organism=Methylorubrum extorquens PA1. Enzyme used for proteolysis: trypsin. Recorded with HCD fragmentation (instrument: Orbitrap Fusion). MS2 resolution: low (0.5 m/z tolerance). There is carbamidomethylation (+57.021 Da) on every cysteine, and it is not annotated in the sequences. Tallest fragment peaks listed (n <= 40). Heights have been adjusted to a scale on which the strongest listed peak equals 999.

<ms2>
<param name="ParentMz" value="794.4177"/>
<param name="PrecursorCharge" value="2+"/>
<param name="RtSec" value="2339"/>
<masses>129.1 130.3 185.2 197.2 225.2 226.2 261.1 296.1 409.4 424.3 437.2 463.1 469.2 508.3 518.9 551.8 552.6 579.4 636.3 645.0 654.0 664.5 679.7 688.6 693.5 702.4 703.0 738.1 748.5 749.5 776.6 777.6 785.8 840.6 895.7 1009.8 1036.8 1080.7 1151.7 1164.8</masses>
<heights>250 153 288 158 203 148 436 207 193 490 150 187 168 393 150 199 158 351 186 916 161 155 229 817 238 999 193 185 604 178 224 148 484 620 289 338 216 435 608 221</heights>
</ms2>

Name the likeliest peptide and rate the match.
1. LVSHAANFPVQYNK (prob. 0.99)

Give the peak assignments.
185.2 → a2
261.1 → y2
409.4 → a4
424.3 → y3
437.2 → b4
508.3 → b5
518.9 → b10^2+
579.4 → b6
645.0 → y11^2+
664.5 → b12^2+
679.7 → y12-H2O^2+
688.6 → y12^2+
693.5 → b7
738.1 → y13^2+
748.5 → y6
749.5 → y6 isotope
785.8 → precursor-H2O^2+
840.6 → b8
895.7 → y7
1009.8 → y8
1036.8 → b10
1080.7 → y9
1151.7 → y10
1164.8 → b11